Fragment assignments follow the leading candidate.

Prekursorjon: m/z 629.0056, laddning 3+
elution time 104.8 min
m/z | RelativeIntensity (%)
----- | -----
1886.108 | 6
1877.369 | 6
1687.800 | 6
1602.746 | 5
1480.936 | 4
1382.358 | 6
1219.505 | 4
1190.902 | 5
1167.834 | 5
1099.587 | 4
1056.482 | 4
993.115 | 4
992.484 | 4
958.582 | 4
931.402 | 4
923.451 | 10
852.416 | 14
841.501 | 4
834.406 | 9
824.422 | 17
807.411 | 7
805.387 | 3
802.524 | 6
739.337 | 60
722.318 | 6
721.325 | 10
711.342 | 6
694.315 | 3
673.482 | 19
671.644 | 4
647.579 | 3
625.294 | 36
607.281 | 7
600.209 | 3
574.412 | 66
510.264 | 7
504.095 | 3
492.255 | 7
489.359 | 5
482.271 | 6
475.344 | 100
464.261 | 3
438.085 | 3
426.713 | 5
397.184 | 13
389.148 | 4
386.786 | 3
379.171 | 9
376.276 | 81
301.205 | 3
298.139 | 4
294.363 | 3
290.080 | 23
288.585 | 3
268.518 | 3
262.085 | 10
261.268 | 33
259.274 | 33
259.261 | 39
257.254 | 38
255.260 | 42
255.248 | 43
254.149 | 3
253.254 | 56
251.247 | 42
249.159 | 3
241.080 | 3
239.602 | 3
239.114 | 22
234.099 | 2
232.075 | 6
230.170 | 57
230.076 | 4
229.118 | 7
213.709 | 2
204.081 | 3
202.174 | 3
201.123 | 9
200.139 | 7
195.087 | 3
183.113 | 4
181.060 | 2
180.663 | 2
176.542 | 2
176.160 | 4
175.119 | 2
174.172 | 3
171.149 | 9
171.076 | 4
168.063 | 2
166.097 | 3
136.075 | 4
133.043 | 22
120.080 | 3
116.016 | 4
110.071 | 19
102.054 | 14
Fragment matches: y1 376.276, y2 475.344, y3 574.412, y4 673.482, y5 802.524, b2 239.114, b4 397.184, b5 510.264, b6 625.294, b7 739.337, b8 852.416, b8++ 426.713, b9 923.451, b4-H2O 379.171, b5-H2O 492.255, b6-H2O 607.281, b7-H2O 721.325, b7-NH3 722.318, b8-H2O 834.406, a5 482.271, a7 711.342, a8 824.422, internal ID-CO 201.123, internal AC(cam)-CO 204.081, internal ID 229.118, internal DN 230.076, internal AC(cam) 232.075, internal C(cam)E-CO 262.085, internal C(cam)E 290.080, internal C(cam)EV 389.148, E immonium 102.054, H immonium 110.071, C(cam) immonium 133.043, whole tag 230.170
Leading candidate: HTGTIDNLAC(cam)EVVVK(tmt)
Posterior probability: 99%
Molecular formula: C78[13C]4H138N21[15N]O26S | Monoisotopic mass: 1883.9978 Da | Share of listed intensity explained: 57% | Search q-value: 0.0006 | Neutral mass: 1883.995 Da | Residues whose order the peaks leave open: H1-T2, G3-T4

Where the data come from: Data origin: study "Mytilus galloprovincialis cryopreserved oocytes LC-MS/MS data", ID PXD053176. Organism: Mytilus galloprovincialis. Peptides were generated by digestion with trypsin. The data come from LTQ Orbitrap Elite.